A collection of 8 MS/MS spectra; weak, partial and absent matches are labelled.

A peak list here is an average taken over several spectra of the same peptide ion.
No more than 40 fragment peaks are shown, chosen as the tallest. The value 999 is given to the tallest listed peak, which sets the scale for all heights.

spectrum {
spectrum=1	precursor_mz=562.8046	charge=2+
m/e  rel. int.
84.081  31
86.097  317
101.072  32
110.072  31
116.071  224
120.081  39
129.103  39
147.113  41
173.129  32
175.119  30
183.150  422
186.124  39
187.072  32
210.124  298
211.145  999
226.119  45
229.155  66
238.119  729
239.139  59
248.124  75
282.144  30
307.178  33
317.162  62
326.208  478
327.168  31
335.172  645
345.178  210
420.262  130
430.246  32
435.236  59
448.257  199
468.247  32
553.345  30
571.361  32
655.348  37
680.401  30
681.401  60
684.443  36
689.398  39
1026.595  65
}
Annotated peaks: y1 at 147.113, y5 at 655.348, b2 at 187.072, y1-H2O at 129.103, b3-H2O at 282.144, Imm-K-NH3 at 84.081, Imm-L/I at 86.097
Best candidate: EGLAVYMITK
How sure: good, 90%
Not ruled out: none found
Calculated monoisotopic mass: 1123.5947 Da
Species: Escherichia coli

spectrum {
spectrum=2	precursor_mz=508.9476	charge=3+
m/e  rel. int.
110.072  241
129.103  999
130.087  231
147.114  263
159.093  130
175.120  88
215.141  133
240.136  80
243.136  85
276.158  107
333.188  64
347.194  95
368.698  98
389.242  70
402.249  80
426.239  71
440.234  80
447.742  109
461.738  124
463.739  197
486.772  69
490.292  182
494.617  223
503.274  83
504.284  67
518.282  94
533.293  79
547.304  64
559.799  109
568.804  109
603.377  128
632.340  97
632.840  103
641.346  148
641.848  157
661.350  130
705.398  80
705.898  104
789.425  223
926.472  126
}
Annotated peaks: y1 at 147.114, y2 at 276.158, y3 at 389.242, y4 at 490.292, y5 at 603.377, y10²⁺ at 641.848, y11²⁺ at 705.898, b6²⁺ at 368.698, b7²⁺ at 461.738, b8²⁺ at 518.282, b9²⁺ at 568.804, y1-H2O at 129.103, y1-NH3 at 130.087, y10-H2O²⁺ at 632.840, b9-H2O²⁺ at 559.799, parent-NH3³⁺ at 503.274, IT internal at 215.141, LE internal at 243.136, Imm-H at 110.072, Imm-W at 159.093
Best candidate: (carb)-AKRHEAWITLEK
How sure: fair, 80%
Not ruled out: AK(carb)RHEAWITLEK (speculative, 15%)
The site of the modification is ambiguous.
Species: Escherichia coli

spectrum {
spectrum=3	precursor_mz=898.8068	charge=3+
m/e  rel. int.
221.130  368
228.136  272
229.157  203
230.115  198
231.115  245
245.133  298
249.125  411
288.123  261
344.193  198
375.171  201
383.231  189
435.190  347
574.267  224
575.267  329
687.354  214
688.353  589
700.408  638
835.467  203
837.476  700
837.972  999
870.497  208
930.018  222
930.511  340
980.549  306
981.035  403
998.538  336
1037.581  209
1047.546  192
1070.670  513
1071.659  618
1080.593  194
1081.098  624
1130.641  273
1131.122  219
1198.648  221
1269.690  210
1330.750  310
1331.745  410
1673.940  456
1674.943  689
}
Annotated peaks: y10 at 1071.659, y12 at 1331.745, y15 at 1674.943, y15²⁺ at 837.972, y17²⁺ at 930.511, y18²⁺ at 981.035, y19²⁺ at 1037.581, y20²⁺ at 1081.098, y21²⁺ at 1130.641, b2 at 249.125, b4 at 435.190, b2-H2O at 231.115, a2 at 221.130, PF internal at 245.133, TGE internal at 288.123
Best candidate: FTGEVSLTGQPFVMEPSKTVGQ(deam)LLK
How sure: fair, 75%
Not ruled out: FTGEVSLTGQ(deam)PFVMEPSKTVGQLLK (speculative, 15%)
The site of the modification is ambiguous.
Species: Escherichia coli

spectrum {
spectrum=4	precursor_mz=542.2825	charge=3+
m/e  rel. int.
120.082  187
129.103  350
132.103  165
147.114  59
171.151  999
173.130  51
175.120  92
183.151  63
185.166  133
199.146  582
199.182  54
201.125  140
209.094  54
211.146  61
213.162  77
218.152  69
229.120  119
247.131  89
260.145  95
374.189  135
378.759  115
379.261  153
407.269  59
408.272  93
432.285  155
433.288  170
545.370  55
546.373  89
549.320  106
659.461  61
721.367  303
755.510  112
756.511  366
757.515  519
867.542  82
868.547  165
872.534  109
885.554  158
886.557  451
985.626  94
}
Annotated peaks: y1 at 175.120, y4 at 549.320, y6 at 721.367, Imm-F at 120.082
Best candidate: FAKDLETVGDNFLR
How sure: tentative, 60%
Not ruled out: something else (tentative, 40%)

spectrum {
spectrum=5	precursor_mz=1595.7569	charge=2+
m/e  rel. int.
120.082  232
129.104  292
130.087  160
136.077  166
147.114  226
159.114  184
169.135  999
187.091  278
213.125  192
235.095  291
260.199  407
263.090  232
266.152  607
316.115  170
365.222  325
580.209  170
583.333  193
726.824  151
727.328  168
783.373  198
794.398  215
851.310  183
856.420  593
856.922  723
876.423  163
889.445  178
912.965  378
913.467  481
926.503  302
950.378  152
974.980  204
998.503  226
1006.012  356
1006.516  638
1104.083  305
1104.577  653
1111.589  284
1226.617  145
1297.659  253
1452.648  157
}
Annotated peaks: y1 at 147.114, y2 at 260.199, y8 at 998.503, y9 at 1111.589, y10 at 1226.617, y11 at 1297.659, y15²⁺ at 856.420, y16²⁺ at 912.965, y18²⁺ at 1006.012, y20²⁺ at 1104.083, b2 at 263.090, b5 at 580.209, y1-H2O at 129.104, y1-NH3 at 130.087, a2 at 235.095, GEE internal at 316.115, y15²⁺ M+1 at 856.922, y16²⁺ M+1 at 913.467, y18²⁺ M+1 at 1006.516, y20²⁺ M+1 at 1104.577
Best candidate: MMTTDM(ox)ASVPVSVIGEEVADLSHRENDIK
How sure: fair, 80%
Not ruled out: MMTTDMASVP(ox)VSVIGEEVADLSHRENDIK (speculative, 5%)
The site of the modification is ambiguous.
Species: Escherichia coli

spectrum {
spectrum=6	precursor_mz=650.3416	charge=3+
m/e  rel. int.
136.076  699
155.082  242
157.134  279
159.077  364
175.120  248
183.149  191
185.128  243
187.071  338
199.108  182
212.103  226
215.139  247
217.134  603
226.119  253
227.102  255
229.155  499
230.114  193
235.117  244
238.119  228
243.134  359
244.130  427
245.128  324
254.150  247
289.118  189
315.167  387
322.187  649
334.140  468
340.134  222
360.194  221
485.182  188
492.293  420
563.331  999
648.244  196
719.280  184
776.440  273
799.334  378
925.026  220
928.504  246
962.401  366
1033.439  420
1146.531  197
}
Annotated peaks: y1 at 175.120, y4 at 492.293, y5 at 563.331, y7 at 776.440, b2 at 185.128, a2 at 157.134
Best candidate: ALFPHMTVFENVAFGLR
How sure: good, 90%
Not ruled out: none found
Calculated monoisotopic mass: 1948.0029 Da
Species: Escherichia coli

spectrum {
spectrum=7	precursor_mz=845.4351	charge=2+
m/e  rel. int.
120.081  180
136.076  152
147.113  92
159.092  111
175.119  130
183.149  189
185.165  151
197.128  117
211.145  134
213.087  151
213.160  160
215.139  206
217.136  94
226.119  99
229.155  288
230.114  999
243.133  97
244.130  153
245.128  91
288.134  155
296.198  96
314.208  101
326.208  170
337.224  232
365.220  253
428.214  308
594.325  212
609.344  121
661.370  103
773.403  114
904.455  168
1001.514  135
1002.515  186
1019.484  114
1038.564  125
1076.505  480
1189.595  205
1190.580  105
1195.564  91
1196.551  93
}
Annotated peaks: y1 at 175.119, y11 at 1190.580, b2 at 213.160, b3 at 314.208, b3-H2O at 296.198, a2 at 185.165, Imm-W at 159.092
Best candidate: VITWIGNGADVLME(ox)R
How sure: good, 90%
Not ruled out: none found
Calculated monoisotopic mass: 1688.8556 Da
Species: Escherichia coli

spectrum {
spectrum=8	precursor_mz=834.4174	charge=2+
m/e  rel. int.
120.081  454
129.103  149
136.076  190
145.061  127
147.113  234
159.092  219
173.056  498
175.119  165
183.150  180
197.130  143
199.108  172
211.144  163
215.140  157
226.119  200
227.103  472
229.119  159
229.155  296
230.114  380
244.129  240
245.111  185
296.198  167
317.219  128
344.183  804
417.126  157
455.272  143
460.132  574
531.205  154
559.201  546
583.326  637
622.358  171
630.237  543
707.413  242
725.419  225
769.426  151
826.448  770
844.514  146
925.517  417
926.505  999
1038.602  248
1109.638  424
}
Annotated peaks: y1 at 147.113, y3 at 317.219, y6 at 622.358, y7 at 769.426, y8 at 826.448, y9 at 925.517, y10 at 1038.602, y11 at 1109.638, b1 at 173.056, b4 at 460.132, b5 at 559.201, b6 at 630.237, y1-H2O at 129.103, y2-NH3 at 229.155, a1 at 145.061, a5 at 531.205, Imm-F at 120.081
Best candidate: (carb)-EGDDVALVGFGTFAVK
How sure: firm, 99%
Not ruled out: none found
Calculated monoisotopic mass: 1666.8203 Da
Species: Escherichia coli

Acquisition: The material is from Escherichia coli. Fragment ions were generated by HCD.